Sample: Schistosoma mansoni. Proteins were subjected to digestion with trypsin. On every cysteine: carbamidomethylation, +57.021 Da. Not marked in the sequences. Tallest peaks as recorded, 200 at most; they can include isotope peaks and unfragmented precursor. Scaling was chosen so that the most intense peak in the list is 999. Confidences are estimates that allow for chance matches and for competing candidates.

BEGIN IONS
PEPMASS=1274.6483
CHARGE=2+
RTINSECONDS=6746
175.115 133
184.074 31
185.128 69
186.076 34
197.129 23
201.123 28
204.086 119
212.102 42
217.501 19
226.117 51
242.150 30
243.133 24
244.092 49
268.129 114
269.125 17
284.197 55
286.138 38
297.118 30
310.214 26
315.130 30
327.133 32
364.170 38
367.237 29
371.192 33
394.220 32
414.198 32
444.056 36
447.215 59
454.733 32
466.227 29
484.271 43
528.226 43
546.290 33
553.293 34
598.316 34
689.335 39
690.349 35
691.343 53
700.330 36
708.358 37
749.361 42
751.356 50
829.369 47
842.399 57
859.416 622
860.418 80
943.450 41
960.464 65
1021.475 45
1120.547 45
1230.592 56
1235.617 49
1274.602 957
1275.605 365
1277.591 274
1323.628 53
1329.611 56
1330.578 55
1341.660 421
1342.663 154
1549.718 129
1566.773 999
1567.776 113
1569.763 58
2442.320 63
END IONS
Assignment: AIVAENPSTVPGAPGNLTPTDVDANK (90%)
Molecular formula: C109H178N30O40
Theoretical neutral mass: 2547.2817 Da
Bonds covered: 10 of 25
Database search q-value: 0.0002
Residues the ladder does not order: A1-I2, A4-E5, P7-V10, P11-A13, P14-L17, P19-D21, D23-K26
Assignments:
447.22 → y4
546.29 → y5
859.42 → y8
960.46 → y9
1341.66 → y13
1566.77 → y16
185.13 → b2
284.20 → b3
484.27 → b5
598.32 → b6
842.40 → y8-NH3
943.45 → y9-NH3
1323.63 → y13-H2O
1549.72 → y16-NH3
1230.59 → y25-NH3++
197.13 → int. VP
201.12 → int. TV
212.10 → int. NP
226.12 → int. PGA
244.09 → int. EN
268.13 → int. PST-H2O
269.13 → int. PGN
286.14 → int. PST
297.12 → int. AEN-H2O
315.13 → int. AEN
414.20 → int. VAEN
528.23 → int. PTDVD
860.42 → y8 13C
1342.66 → y13 13C
1567.78 → y16 13C